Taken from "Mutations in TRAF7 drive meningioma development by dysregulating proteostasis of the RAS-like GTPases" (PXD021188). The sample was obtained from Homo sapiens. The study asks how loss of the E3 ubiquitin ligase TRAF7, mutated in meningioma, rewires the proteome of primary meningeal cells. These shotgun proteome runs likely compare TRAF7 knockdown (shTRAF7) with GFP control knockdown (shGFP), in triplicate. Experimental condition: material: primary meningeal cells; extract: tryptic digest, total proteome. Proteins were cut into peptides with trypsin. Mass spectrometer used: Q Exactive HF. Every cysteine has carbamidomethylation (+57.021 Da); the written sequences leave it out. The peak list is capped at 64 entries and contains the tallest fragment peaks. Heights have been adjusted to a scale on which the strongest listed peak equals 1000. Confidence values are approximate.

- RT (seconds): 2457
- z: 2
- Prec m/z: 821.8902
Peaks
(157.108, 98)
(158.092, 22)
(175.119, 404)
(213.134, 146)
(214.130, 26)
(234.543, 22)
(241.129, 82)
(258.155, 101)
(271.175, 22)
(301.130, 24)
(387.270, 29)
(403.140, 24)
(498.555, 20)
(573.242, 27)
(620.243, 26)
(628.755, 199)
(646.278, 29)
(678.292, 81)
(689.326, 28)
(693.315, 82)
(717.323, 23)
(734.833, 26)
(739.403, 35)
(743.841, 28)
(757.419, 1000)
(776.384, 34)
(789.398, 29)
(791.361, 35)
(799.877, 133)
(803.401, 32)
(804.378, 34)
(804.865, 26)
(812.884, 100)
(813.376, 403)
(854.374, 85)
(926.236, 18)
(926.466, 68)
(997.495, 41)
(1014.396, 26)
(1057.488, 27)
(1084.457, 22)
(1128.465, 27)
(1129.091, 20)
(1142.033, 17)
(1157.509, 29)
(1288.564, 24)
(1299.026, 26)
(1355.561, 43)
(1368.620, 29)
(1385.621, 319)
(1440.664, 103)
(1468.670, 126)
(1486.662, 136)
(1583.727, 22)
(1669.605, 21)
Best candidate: RTPMCAHCNQVIR (99%)
Elemental formula: C65H111N25O19S3 | Share of listed intensity explained: 60% | Cleavages seen: 11 of 12 | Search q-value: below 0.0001 | Protein's organism: Homo sapiens | Measured neutral mass: 1641.766 Da | Residues the ladder does not order: N9-Q10
Peaks accounted for:
  175.119 y(1)
  387.270 y(3)
  789.398 y(6)
  926.466 y(7)
  997.495 y(8)
  1157.509 y(9)
  1288.564 y(10)
  1385.621 y(11)
  693.315 y(11)++
  1486.662 y(12)
  743.841 y(12)++
  258.155 b(2)
  646.278 b(5)
  717.323 b(6)
  854.374 b(7)
  1014.396 b(8)
  628.755 b(10)++
  1355.561 b(11)
  678.292 b(11)++
  1468.670 b(12)
  734.833 b(12)++
  157.108 y(1)-H2O
  158.092 y(1)-NH3
  271.175 y(2)-NH3
  241.129 b(2)-NH3
  620.243 b(10)-NH3++
  1440.664 a(12)
  812.884 prec-H2O++
  813.376 prec-NH3++
  403.140 int. CNQ